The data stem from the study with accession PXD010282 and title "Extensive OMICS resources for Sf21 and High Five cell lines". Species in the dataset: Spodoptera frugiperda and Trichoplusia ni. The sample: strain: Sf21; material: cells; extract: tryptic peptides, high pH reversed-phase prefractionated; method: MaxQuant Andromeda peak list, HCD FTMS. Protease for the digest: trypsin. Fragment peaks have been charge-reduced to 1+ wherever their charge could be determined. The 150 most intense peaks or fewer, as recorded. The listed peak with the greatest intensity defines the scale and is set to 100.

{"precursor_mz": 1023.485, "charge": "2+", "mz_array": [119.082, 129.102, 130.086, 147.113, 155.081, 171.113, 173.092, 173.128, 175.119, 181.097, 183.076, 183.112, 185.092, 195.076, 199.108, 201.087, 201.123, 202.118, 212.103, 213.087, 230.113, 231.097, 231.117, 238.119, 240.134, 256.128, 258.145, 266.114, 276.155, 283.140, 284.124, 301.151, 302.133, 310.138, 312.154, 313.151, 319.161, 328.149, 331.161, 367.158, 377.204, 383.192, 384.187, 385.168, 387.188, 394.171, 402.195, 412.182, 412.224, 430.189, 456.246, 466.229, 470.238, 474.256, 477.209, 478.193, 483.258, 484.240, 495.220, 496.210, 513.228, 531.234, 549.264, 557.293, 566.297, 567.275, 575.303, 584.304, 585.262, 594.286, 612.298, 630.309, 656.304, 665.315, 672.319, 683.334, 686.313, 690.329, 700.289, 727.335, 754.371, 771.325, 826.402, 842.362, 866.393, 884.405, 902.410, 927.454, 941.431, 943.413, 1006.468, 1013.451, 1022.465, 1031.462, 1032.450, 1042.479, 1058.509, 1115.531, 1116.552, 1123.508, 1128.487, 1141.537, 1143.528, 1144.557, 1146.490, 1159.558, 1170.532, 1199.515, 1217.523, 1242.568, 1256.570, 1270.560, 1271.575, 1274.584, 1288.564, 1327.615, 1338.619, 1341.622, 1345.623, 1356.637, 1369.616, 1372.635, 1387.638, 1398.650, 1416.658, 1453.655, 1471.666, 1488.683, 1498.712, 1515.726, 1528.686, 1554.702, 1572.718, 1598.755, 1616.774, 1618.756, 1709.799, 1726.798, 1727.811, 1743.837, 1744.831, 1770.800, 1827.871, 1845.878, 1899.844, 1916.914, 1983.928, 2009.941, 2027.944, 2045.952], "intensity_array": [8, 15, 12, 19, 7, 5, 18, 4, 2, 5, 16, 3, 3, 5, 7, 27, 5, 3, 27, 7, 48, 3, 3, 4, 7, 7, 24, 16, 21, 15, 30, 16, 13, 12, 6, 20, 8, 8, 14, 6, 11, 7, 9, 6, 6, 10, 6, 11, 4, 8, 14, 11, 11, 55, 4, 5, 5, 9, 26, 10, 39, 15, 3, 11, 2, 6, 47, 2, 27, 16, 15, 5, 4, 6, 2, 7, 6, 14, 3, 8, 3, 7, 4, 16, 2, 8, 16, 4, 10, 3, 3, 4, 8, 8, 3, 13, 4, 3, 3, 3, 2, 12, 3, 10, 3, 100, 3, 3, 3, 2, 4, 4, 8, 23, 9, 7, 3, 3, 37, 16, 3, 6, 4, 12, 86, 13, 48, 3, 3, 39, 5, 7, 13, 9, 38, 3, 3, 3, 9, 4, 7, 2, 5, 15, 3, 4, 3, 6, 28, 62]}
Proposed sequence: EATQTVAADTRPDDTPTEK
Match confidence: high
Modified residues: none
Chemical formula: C83H136N24O36
Intensity explained: 73%
Cleavages seen: 17 of 18
Order not fixed by the main ion series: P12-D13
Peaks accounted for: 1159.558 is y10, 1416.658 is y13, 2045.952 is precursor, 474.256 is y4, 230.113 is internal-TQ, 1471.666 is b14, 575.303 is y5, 1515.726 is y14, 513.228 is b5-H2O, 1616.774 is y15, 1345.623 is y12, 284.124 is b3-H2O, 212.103 is internal-TQ-H2O, 201.087 is b2, 258.145 is y2-H2O, 1274.584 is y11, 276.155 is y2, 313.151 is internal-TQT-H2O, 147.113 is y1, 173.092 is a2, 1356.637 is b13, 902.410 is y8, 301.151 is internal-ATQ, 183.076 is b2-H2O, 129.102 is y1-H2O, 612.298 is b6-H2O, 283.140 is internal-ATQ-H2O, 1845.878 is y17, 456.246 is y4-H2O, 331.161 is internal-TQT, 690.329 is y6, 1572.718 is b15, 1453.655 is b14-H2O, 302.133 is b3, 130.086 is y1-NH3, 1398.650 is y13-H2O, 1141.537 is y10-H2O, 310.138 is internal-PTE-H2O, 470.238 is internal-DTRP, 377.204 is y3, 412.182 is b4-H2O, 557.293 is y5-H2O, 1144.557 is b11, 941.431 is b18-H2O^2+, 1598.755 is y15-H2O, 1727.811 is y16-NH3, 328.149 is internal-PTE, 430.189 is b4, 884.405 is y8-H2O, 727.335 is b14-H2O^2+, 213.087 is internal-PD, 683.334 is b7-H2O, 1744.831 is y16, 1554.702 is b15-H2O, 199.108 is internal-TP, 1327.615 is y12-H2O, 402.195 is a4, 181.097 is internal-TP-H2O, 630.309 is b6, 1827.871 is y17-H2O, 171.113 is internal-VA, 201.123 is internal-TV, 1256.570 is y11-H2O, 173.128 is internal-TV-CO, 1916.914 is y18, 1058.509 is y9, 183.112 is internal-TV-H2O, 231.097 is internal-TE, 202.118 is internal-TQ-CO, 1338.619 is b13-H2O, 185.092 is internal-PD-CO, 1498.712 is y14-NH3, 231.117 is internal-TQ iso1, 754.371 is b8-H2O, 1899.844 is b18, 672.319 is y6-H2O, 1770.800 is b17